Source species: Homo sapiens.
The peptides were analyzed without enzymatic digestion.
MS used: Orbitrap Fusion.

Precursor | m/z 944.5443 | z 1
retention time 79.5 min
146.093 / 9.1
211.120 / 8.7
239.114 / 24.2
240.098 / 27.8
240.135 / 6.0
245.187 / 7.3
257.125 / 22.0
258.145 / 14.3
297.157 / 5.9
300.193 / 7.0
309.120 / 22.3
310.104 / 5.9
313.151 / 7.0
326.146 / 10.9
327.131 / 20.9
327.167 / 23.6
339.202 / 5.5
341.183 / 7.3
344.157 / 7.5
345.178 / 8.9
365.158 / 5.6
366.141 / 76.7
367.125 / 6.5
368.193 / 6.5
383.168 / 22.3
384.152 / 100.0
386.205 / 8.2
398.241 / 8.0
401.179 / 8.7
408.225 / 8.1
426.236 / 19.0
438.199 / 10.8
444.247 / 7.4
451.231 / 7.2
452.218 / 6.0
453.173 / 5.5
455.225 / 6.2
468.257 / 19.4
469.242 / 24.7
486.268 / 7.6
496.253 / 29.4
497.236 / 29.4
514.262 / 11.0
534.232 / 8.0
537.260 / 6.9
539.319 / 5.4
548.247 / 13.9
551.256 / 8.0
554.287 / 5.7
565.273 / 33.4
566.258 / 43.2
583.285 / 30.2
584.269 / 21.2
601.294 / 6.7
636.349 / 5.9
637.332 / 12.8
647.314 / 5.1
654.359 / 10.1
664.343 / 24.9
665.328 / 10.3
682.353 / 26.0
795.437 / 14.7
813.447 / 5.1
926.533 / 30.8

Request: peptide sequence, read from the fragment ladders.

The precursor appears at m/z 944.5443 with charge 1+; its neutral mass is 943.537 Da.

b series, read from the N-terminus, beginning at a proton (1.007):
b2 257.125: +256.118 = a mass that would fit Q + Q
b3 344.157: +87.032 = S
b4 401.179: +57.022 = G
b5 514.262: +113.083 = L/I
b6 601.294: +87.032 = S
b8 813.447: +212.153 = perhaps L/I + V (order unknown)
Last b ion to whole peptide (MH+, less water): 113.09 = L/I

Combined: [gap 256.118]SGLS[gap 212.153]L. These steps give only the mass of each gap. I and L are not distinguished.

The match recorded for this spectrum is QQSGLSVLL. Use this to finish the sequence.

Gap 256.118 -> QQ (256.117)
Gap 212.153 -> VL (212.152)
Calculated mass 943.534 Da; observed 943.537 Da.

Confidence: 99%
Peak identities: 245.19 = y2; 257.13 = b2; 344.16 = b3; 401.18 = b4; 514.26 = b5; 601.29 = b6; 813.45 = b8; 383.17 = b4-18; 384.15 = b4-17; 496.25 = b5-18; 497.24 = b5-17; 583.29 = b6-18; 584.27 = b6-17; 682.35 = b7-18; 795.44 = b8-18; 486.27 = a5; 926.53 = p-18; 240.14 = SGL-18 internal; 258.15 = SGL internal; 300.19 = LSV internal; 345.18 = SGLS internal; 386.21 = QSGL internal